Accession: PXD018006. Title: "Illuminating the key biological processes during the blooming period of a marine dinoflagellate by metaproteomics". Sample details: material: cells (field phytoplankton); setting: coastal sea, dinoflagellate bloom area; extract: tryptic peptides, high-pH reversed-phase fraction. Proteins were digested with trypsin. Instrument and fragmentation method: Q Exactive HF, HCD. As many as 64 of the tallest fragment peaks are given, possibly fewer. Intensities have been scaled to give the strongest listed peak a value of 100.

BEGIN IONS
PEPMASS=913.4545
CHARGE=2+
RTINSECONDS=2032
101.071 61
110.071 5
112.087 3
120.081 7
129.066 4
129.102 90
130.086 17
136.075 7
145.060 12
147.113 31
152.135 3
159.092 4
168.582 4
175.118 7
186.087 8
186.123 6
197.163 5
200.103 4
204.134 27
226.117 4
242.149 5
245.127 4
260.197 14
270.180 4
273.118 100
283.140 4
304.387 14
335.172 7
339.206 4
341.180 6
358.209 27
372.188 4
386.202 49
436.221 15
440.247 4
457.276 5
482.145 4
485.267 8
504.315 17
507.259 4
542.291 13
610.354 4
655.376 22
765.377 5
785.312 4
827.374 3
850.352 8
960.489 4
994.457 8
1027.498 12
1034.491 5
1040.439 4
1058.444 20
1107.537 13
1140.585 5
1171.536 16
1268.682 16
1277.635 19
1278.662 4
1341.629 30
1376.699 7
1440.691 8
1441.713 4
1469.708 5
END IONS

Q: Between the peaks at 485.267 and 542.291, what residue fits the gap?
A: The two peaks differ by 57.024; this matches glycine (G), residue mass 57.021.

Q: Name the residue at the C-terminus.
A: K, that is, lysine.

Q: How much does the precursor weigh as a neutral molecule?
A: 1824.894 Da, obtained as 2 × (m/z − 1.00728).

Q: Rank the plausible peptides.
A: SGQIVGILKEM[Oxidation]SDTM[Oxidation]GK (prob. 99%)

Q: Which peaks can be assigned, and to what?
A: 147.113 y1; 204.134 y2; 1058.444 y9; 1171.536 y10; 1341.629 y12; 1440.691 y13; 145.060 b2; 273.118 b3; 386.202 b4; 485.267 b5; 542.291 b6; 655.376 b7; 129.102 y1-H2O; 130.086 y1-NH3; 186.123 y2-H2O; 1040.439 y9-H2O; 1107.537 y10-CH4SO; 1277.635 y12-CH4SO; 1376.699 y13-CH4SO; 245.127 a3; 358.209 a4; 457.276 a5; 186.087 internal-GQ; 242.149 internal-QI; 270.180 internal-IVG; 101.071 imm Q

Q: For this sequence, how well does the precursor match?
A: Calc. m/z 913.4553, error -0.9 ppm.

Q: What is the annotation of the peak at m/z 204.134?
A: What appears at m/z 204.134 is y2, namely the last 2 residues (GK), charge 1+.

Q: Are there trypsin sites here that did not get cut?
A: n = 1; after K9.

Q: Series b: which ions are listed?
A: b2, b3, b4, b5, b6 and b7.